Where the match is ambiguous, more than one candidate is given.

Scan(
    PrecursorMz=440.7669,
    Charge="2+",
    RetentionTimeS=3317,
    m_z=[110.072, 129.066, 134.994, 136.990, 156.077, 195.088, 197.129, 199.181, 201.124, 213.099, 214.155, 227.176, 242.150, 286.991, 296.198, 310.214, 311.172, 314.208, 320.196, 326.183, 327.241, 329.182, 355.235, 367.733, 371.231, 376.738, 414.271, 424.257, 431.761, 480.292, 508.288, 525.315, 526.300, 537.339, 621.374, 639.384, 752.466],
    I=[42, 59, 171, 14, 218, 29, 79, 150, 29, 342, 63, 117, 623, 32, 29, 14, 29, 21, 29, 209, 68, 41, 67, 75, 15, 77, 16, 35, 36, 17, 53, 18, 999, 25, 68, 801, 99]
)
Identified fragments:
156.077,y1
213.099,y2
326.183,y3
526.300,y5
639.384,y6
320.196,y6++
752.466,y7
376.738,y7++
129.066,b2
242.150,b3
355.235,b4
195.088,y2-H2O
508.288,y5-H2O
621.374,y6-H2O
367.733,y7-H2O++
424.257,b5-H2O
537.339,b6-H2O
214.155,a3
327.241,a4
431.761,p-H2O++
199.181,IL-CO internal
201.124,LS internal
227.176,IL internal
296.198,ILS-H2O internal
314.208,ILS internal
371.231,SLLG internal
110.072,H immonium
Call: GAILSLLGH
Estimated confidence: secure, 99%
Other candidates: none in contention
Molecular formula: C40H69N11O11 | Calculated monoisotopic mass: 879.5178 Da | Share of listed intensity explained: 91% | Backbone bonds with an ion: 6 of 8 | Neutral mass: 879.519 Da | Order not fixed by the main ion series: G1-A2, S5-L6

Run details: The sample derives from Homo sapiens. Fragmentation was done with HCD.